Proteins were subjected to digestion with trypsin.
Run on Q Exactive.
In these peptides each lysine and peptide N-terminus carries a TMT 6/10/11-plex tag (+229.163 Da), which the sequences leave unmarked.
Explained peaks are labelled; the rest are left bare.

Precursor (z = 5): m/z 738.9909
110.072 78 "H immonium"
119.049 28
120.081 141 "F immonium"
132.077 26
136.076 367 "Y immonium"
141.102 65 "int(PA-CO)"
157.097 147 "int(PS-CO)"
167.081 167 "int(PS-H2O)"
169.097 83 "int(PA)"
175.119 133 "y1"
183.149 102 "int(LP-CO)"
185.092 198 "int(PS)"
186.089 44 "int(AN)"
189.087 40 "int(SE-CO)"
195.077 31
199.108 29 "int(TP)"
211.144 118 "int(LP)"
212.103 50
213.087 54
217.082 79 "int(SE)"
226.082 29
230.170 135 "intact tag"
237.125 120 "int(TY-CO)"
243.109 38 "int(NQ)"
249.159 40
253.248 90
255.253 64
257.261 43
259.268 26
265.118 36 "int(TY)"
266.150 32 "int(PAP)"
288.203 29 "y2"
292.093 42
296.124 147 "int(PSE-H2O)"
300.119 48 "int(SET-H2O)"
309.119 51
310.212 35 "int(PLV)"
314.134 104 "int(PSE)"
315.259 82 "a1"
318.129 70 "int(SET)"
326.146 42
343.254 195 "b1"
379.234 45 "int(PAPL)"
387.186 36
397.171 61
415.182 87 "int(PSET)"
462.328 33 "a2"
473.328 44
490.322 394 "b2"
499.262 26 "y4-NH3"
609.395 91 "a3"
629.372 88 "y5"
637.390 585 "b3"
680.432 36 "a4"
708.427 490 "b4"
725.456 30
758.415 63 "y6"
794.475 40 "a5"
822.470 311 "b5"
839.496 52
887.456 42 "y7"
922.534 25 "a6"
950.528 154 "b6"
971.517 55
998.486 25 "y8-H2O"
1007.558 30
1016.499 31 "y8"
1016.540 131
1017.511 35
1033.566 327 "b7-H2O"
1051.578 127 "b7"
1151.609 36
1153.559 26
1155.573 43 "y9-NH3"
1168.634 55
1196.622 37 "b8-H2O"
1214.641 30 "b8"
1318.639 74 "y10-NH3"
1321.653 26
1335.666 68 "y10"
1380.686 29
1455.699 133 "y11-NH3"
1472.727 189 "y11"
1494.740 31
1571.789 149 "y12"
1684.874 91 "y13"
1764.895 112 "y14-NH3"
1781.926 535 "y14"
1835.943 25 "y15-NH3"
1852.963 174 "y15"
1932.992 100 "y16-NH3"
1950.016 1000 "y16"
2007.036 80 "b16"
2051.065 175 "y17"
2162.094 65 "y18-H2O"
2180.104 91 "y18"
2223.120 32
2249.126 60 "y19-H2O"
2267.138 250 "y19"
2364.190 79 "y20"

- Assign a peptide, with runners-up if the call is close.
  #1 IFFANQTYLPSETPAPLVHYREEELNNLR (confidence 99%)

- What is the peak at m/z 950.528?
  It is b6 at m/z 950.528: the first 6 residues (IFFANQ), charge 1+.

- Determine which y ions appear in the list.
  y1, y2, y5, y6, y7, y8, y10, y11, y12, y13, y14, y15, y16, y17, y18, y19 and y20.

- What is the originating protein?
  Seed linoleate 9S-lipoxygenase-3 (LOX1.3, P09918, Pisum sativum), residues 163 to 191; it is shared, with other genes numbering 1.

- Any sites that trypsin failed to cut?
  1 missed: after R21.